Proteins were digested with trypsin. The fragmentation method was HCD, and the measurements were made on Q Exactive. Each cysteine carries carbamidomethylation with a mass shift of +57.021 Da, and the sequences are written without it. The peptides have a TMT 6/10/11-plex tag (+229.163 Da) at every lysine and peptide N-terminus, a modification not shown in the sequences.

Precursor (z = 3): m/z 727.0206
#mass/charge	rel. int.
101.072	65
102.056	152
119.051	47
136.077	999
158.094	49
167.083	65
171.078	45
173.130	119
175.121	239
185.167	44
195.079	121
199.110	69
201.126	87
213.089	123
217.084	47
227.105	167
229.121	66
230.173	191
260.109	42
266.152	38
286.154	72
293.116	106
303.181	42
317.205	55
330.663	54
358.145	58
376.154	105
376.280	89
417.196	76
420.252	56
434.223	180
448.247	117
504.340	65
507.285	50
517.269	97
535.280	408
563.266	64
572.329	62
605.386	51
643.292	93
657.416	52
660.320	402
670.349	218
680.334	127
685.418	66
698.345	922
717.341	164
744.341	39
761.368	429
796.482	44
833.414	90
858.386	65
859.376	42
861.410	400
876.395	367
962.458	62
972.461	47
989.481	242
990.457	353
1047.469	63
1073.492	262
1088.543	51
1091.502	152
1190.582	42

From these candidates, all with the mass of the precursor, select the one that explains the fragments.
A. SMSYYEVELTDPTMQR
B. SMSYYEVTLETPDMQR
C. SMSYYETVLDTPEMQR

Answer: C
Ion types: b and y; matched: 9 for A, 12 for B and 18 for C.

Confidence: secure
Assigned peaks: Imm-Y 136.077 | b4 698.345 | y6 761.368 | b3 535.280 | y5 660.320 | b5 861.410 | y7 876.395 | b6 990.457 | b7-H2O 1073.492 | y8 989.481 | y1 175.121 | a4 670.349 | intact tag 230.173 | y3 434.223 | int(PE) 227.105 | Imm-E 102.056 | b7 1091.502 | b4-H2O 680.334 | int(TV-CO) 173.130 | b2 448.247 | int(YE) 293.116 | b3-H2O 517.269 | y5-NH3 643.292 | a5 833.414 | int(TV) 201.126 | y3-NH3 417.196 | y2-NH3 286.154 | int(TP) 199.110 | int(LD) 229.121 | y7-H2O 858.386 | Imm-Q 101.072 | y4 563.266 | a6 962.458 | int(PEM) 358.145 | a2 420.252 | b1 317.205 | y5++ 330.663 | y9 1088.543 | a3 507.285 | y1-NH3 158.094 | int(DT) 217.084 | y8-NH3 972.461 | b8 1190.582 | y2 303.181 | int(MQ) 260.109 | y7-NH3 859.376 | y6-NH3 744.341